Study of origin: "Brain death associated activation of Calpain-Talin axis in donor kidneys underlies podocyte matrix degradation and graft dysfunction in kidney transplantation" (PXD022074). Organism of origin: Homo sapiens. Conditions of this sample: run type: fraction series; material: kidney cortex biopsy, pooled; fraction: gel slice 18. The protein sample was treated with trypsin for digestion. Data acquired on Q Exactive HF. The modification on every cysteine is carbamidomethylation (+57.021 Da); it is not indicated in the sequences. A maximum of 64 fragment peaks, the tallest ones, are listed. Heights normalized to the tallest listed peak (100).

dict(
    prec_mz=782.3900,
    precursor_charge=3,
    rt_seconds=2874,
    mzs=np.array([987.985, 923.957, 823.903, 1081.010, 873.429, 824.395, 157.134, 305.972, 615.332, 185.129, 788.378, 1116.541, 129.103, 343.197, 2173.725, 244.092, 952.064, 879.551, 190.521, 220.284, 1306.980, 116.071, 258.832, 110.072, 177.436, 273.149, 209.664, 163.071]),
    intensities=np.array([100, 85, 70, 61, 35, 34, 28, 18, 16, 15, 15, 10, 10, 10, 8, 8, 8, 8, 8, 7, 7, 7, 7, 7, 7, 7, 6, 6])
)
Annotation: 987.985 is y19++, 923.957 is y17++, 823.903 is y15++, 1081.010 is y21++, 873.429 is y16++, 157.134 is a2, 615.332 is y11++, 185.129 is b2, 788.378 is y14++, 1116.541 is y22++, 343.197 is internal-ATVA, 244.092 is internal-GEG
Proposed sequence: LAGEGATVAACDLDRAAAQETVR [strong]
Mods: only the fixed ones
Molecular formula: C95H161N31O36S
Calculated mass: 2344.1441 Da
Precursor error: +1.7 ppm
Intensity explained: 74%
Bonds covered: 8 of 22
Protein: (3R)-3-hydroxyacyl-CoA dehydrogenase (HSD17B8, Q92506)
Species: Homo sapiens